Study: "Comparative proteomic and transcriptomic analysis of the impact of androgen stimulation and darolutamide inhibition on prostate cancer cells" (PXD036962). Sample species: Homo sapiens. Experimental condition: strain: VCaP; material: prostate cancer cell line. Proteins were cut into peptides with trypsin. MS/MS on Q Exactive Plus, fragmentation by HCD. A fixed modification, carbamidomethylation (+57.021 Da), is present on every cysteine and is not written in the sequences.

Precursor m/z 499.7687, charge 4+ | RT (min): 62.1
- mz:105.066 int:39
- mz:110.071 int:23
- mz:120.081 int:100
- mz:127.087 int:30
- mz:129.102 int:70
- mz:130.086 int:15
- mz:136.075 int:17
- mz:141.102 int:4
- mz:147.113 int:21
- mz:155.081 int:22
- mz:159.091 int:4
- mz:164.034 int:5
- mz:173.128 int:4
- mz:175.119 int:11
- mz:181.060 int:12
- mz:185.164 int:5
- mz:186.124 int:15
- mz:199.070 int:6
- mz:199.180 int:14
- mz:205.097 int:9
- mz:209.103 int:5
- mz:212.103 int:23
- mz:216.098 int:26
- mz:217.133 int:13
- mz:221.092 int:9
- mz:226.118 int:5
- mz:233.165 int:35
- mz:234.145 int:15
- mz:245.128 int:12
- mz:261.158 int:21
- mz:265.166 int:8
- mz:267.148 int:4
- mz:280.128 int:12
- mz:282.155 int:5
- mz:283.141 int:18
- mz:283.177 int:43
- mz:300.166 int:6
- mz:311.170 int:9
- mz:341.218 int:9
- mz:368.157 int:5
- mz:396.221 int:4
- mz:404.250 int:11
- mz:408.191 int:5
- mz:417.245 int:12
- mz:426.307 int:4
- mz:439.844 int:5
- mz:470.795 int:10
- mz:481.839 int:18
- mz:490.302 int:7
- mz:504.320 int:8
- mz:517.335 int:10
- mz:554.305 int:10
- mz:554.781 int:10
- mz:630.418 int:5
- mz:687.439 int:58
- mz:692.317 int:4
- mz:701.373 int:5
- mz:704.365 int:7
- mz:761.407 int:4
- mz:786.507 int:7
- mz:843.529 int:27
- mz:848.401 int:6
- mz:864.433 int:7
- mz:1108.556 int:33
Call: SQFLINGKPFYFHGVNK (0.99)
Formula: C96H138N24O23 | Precursor mass error: +4.5 ppm | Bond coverage: 9 of 16 | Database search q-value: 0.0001 | Source protein: Beta-glucuronidase (GUSB, P08236) | Observed mass: 1995.046 Da
Peaks accounted for: 110.07 Imm-H; 120.08 Imm-F; 129.10 y1-H2O; 130.09 y1-NH3; 136.08 Imm-Y; 147.11 y1; 199.07 b2-NH3; 216.10 b2; 261.16 y2; 283.18 int GKP; 300.17 int NGK; 341.22 int LIN; 408.19 int PFY; 417.25 y4; 554.31 y5; 554.78 y9^2; 692.32 int PFYFH; 701.37 y6; 704.37 y12^2; 864.43 y7; 1108.56 y9